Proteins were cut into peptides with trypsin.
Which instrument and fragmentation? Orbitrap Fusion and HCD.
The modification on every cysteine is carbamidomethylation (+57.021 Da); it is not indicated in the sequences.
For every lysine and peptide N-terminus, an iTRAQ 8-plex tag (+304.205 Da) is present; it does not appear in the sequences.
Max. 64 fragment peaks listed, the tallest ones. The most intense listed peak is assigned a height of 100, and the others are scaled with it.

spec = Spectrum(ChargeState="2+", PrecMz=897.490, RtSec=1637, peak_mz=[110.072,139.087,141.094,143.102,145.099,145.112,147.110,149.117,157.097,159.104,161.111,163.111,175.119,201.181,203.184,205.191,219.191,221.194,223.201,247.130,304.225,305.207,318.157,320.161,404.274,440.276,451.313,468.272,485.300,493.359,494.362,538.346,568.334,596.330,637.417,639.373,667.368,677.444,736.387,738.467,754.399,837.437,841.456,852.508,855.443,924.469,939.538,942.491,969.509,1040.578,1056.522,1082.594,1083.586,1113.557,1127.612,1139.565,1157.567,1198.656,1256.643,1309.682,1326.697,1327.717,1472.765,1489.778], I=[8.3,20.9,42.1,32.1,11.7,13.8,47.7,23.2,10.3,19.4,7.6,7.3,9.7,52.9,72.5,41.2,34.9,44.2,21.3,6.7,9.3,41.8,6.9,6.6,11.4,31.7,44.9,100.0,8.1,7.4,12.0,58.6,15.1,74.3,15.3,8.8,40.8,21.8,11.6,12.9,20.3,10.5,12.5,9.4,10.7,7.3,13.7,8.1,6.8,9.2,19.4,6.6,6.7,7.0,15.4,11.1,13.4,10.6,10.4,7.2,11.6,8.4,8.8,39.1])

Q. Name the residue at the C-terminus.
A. That is lysine (K).

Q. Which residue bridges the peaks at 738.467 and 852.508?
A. That is a gap of 114.041, so it matches asparagine (N) (residue mass 114.043).

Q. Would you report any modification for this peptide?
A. The answer is no.

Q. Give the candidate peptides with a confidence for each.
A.
1. YQASTSNTVSK - near certain

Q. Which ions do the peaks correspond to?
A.
m/z 468.272: b1
m/z 596.330: b2
m/z 538.346: y2
m/z 451.313: y1
m/z 667.368: b3
m/z 440.276: a1
m/z 754.399: b4
m/z 1056.522: b7
m/z 1127.612: y8
m/z 637.417: y3
m/z 568.334: a2
m/z 939.538: y6
m/z 1157.567: b8
m/z 738.467: y4
m/z 736.387: b4-18
m/z 1326.697: y10
m/z 1139.565: b8-18
m/z 855.443: b5
m/z 1198.656: y9
m/z 837.437: b5-18
m/z 1256.643: b9
m/z 852.508: y5
m/z 1040.578: y7
m/z 639.373: a3
m/z 942.491: b6
m/z 924.469: b6-18
m/z 1309.682: y10-17

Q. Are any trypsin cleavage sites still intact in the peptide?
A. No missed sites.

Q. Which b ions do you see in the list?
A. b1, b2, b3, b4, b5, b6, b7, b8 and b9.

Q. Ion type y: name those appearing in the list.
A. y1, y2, y3, y4, y5, y6, y7, y8, y9 and y10.

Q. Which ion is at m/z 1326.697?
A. m/z 1326.697 corresponds to y10, i.e. the last 10 residues (QASTSNTVSK), charge 1+.